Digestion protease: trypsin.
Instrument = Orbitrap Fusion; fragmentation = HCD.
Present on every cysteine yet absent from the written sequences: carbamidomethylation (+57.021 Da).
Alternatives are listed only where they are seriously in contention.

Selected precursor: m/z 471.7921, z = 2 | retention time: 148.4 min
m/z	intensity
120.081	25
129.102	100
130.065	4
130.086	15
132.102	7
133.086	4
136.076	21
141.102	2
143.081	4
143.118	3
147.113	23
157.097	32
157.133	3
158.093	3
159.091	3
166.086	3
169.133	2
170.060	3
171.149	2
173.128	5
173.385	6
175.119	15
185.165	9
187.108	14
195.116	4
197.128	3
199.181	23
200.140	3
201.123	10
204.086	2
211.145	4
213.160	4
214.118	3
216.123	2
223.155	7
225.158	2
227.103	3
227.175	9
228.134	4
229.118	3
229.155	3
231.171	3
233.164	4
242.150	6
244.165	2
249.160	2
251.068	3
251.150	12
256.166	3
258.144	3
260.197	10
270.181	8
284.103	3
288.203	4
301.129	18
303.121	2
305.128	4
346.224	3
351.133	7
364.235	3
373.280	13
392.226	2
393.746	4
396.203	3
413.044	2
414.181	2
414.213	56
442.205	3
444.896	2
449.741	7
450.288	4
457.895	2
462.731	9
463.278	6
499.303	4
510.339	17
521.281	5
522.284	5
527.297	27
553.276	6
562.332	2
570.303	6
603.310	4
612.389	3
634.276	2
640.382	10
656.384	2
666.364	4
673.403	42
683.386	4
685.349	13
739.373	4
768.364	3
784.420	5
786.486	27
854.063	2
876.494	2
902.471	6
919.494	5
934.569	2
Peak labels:
m/z 147.113: y1 +K
m/z 260.197: y2 +I
m/z 373.280: y3 +I
m/z 510.339: y4 +H
m/z 673.403: y5 +Y
m/z 786.486: y6 +L
m/z 393.746: y6++
m/z 157.097: b1 +(carb)-I
m/z 270.181: b2 +L
m/z 570.303: b4 +YH
m/z 683.386: b5 +I
m/z 130.086: y1-NH3
m/z 129.102: a1
m/z 463.278: prec-NH3++
m/z 364.235: internal HII
m/z 414.213: internal LYH
m/z 527.297: internal LYHI
m/z 136.076: imm. Y
Best match: (carb)-ILYHIIK
Match confidence: 45%
Other contenders: (carb)-LIYHLIK (confidence 45%)
Leucine and isoleucine cannot be told apart here.
Neutral mass: 941.570 Da